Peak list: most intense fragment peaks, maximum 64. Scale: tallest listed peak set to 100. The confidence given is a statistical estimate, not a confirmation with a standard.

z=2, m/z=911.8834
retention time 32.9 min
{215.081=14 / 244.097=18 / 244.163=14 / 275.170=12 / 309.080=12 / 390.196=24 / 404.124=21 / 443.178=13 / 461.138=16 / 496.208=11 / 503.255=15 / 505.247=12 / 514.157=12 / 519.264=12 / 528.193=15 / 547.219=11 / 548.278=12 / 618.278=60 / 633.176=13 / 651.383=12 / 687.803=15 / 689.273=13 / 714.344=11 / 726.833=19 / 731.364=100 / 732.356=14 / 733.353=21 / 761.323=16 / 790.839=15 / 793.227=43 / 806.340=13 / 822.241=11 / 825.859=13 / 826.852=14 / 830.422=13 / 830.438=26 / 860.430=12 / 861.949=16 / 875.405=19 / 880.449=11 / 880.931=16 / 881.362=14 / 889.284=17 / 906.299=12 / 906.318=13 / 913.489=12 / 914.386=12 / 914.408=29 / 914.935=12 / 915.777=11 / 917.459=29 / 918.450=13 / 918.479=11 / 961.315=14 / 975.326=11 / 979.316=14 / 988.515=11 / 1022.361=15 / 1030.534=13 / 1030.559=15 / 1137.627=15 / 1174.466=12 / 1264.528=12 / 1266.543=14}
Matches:
* GDAC[Carbamidomethyl]DNC[Carbamidomethyl]LSVLNNDQK | 99%
Molecular formula: C70H115N23O30S2 | Monoisotopic mass: 1821.7622 Da | Precursor error: -5.4 ppm | Intensity explained: 38% | Bond coverage: 10 of 15 | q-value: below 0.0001 | Observed mass: 1821.752 Da | Cleavage: one end was not made by the enzyme | Residues whose order the peaks leave open: G1-D2, D5-C7, Q15-K16
Matched peaks: 244.097 (b3), 275.170 (y2), 390.196 (y3), 404.124 (b4), 618.278 (y5), 714.344 (y6-NH3), 731.364 (y6), 793.227 (b7), 825.859 (y14++), 830.438 (y7), 889.284 (b8-NH3), 906.318 (b8), 917.459 (y8), 975.326 (b9-H2O), 1030.559 (y9)

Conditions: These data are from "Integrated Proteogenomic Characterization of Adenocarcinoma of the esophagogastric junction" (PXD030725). Sample organism: Homo sapiens. Proteomic and phosphoproteomic profiling of esophagogastric junction adenocarcinoma tumors and paired normal adjacent tissues from patients. The design supports tumor versus normal adjacent tissue comparisons and comparison of proteomic subtypes among tumors. Digestion of the proteins employed trypsin. Tandem mass spectra were obtained on autoflex.